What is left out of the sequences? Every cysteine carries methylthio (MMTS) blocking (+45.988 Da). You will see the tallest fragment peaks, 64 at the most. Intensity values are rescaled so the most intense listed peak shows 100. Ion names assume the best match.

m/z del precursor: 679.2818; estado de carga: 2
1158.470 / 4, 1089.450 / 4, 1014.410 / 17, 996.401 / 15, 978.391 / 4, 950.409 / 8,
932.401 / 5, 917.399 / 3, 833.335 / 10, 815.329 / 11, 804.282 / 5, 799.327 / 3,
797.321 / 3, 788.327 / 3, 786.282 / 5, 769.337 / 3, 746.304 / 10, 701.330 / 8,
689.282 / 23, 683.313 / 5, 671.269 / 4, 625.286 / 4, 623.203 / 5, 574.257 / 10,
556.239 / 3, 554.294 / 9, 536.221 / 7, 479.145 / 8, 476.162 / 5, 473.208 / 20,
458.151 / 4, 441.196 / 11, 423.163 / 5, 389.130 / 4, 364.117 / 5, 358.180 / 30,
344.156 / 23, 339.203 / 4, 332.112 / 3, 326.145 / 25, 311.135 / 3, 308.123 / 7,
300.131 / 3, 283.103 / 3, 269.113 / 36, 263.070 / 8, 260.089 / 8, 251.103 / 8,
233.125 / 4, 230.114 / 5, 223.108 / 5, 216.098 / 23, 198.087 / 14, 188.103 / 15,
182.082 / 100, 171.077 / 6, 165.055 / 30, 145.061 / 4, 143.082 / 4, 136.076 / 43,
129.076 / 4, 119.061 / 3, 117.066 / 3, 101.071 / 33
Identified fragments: y1 +Y at 182.082, y2 +S at 269.113, y9 at 1014.410, b2 +NT at 216.098, b3 +Q at 344.156, b5 +PI at 554.294, b6 +M[Oxidation] at 701.330, b8 +DT at 917.399, b10 +DG at 1089.450, y2-H2O at 251.103, y3-H2O at 308.123, y9-CH4SO at 950.409, y9-H2O at 996.401, b2-H2O at 198.087, b3-H2O at 326.145, b6-H2O at 683.313, b7-NH3 at 799.327, b11-H2O at 1158.470, a2 at 188.103, int GS-CO at 117.066, int GS at 145.061, int TQ at 230.114, int DGS at 260.089, int M[Oxidation]D at 263.070, int DTD at 332.112, int QPI at 339.203, int PIM[Oxidation] at 358.180, int M[Oxidation]DT at 364.117, int DTDG at 389.130, int PIM[Oxidation]D at 473.208, int M[Oxidation]DTD at 479.145, int PIM[Oxidation]DT at 574.257, int PIM[Oxidation]DTD at 689.282, immonium Q at 101.071, immonium Y at 136.076
Possible peptides:
#1 NTQPIM[Oxidation]DTDGSY 0.99
PTMs: oxidation on M6
Theoretical neutral mass: 1356.5504 Da
Precursor mass error: -1.0 ppm
Specificity: one end was not made by the enzyme
Order not shown by the fragments: N1-T2, P4-I5, D7-T8, D9-G10

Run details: Protein digestion was performed with trypsin. The experiment used LTQ Orbitrap Elite as its mass spectrometer.